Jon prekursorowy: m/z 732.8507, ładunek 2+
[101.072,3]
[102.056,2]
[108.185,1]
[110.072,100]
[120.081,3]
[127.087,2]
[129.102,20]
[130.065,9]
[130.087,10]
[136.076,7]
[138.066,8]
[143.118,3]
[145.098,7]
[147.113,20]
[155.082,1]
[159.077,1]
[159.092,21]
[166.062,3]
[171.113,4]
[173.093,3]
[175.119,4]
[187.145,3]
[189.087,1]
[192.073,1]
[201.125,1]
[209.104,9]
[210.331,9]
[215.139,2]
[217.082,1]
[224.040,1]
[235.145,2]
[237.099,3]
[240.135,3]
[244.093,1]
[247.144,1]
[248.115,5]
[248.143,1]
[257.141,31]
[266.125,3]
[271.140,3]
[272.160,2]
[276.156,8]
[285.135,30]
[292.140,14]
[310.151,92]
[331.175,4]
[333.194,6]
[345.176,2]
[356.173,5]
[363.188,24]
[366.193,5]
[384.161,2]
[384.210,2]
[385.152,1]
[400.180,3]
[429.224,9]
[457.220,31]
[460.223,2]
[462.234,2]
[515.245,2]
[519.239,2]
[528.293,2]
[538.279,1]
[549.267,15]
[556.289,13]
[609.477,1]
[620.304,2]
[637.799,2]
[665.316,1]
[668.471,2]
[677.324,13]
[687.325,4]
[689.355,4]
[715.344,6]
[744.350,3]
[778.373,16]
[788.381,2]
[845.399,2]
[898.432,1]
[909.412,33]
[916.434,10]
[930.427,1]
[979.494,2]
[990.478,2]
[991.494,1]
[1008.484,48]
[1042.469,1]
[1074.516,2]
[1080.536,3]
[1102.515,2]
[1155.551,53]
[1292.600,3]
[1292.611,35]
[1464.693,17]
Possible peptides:
1. TAHFVMTGAWSEK (very strong, 99%)
Modified residues: none | Calculated monoisotopic mass: 1463.6867 Da | Explained intensity: 84% | Backbone bonds with an ion: 11 of 12 | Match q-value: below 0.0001 | Protein's organism: Bacillus subtilis
Peak annotations: 102.056 imm E, 110.072 imm H, 120.081 imm F, 129.102 y1-H2O, 130.087 y1-NH3, 145.098 a2, 147.113 y1, 155.082 b2-H2O, 159.077 TG internal, 159.092 imm W, 173.093 b2, 189.087 SE-CO internal, 209.104 AH internal, 217.082 SE internal, 247.144 FV internal, 257.141 HF-CO internal, 276.156 y2, 285.135 HF internal, 292.140 b3-H2O, 310.151 b3, 345.176 y3-H2O, 356.173 AHF internal, 363.188 y3, 429.224 a4, 457.220 b4, 515.245 HFVM internal, 528.293 a5, 538.279 b5-H2O, 549.267 y4, 556.289 b5, 620.304 y5, 637.799 y11-H2O++, 677.324 y6, 687.325 b6, 778.373 y7, 788.381 b7, 845.399 b8, 898.432 b9-H2O, 909.412 y8, 916.434 b9, 990.478 y9-H2O, 1008.484 y9, 1074.516 a10, 1102.515 b10, 1155.551 y10, 1292.611 y11, 1464.693 parent

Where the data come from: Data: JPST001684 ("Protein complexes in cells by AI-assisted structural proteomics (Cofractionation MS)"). This sample is of Bacillus subtilis subsp. subtilis str. 168 origin. The sample: strain: 168. The proteins underwent trypsin digestion. Spectra were acquired on Q Exactive.